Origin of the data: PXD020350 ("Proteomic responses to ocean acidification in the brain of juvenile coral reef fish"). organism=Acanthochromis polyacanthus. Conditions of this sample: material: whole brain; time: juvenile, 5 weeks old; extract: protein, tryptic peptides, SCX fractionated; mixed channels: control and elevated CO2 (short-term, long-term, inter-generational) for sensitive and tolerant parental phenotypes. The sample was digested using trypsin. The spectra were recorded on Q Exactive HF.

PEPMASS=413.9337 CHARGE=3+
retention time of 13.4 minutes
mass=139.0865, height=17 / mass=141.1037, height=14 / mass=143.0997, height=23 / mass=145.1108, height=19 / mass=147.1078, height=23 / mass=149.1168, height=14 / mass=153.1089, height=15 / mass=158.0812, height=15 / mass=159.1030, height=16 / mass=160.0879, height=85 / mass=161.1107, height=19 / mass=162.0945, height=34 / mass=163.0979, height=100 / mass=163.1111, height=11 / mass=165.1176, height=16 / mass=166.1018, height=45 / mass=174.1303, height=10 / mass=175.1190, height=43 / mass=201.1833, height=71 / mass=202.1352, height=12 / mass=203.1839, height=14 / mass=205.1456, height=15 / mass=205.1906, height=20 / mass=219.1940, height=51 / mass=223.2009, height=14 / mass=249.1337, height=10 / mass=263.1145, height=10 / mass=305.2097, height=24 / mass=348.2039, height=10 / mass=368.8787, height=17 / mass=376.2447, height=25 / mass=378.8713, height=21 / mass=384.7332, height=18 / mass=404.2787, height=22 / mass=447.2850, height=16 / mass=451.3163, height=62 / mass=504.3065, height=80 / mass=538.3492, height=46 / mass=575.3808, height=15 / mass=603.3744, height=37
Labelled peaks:
mz,ion
305.2097,intact tag
376.2447,b1
447.2850,b2
451.3163,y1
504.3065,b3
538.3492,y2
575.3808,a4
603.3744,b4
Peptide matches: {"[iTRAQ8plex]-AAGVVSK[iTRAQ8plex]": 0.99}
Mods: an iTRAQ 8-plex tag on the N-terminus and an iTRAQ 8-plex tag on K7
Explained intensity: 27%
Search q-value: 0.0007
Protein: Cellular retinoic acid-binding protein 1 (A0A3Q1F107)
Residues: 122-128
Species: Acanthochromis polyacanthus
Measured neutral mass: 1238.779 Da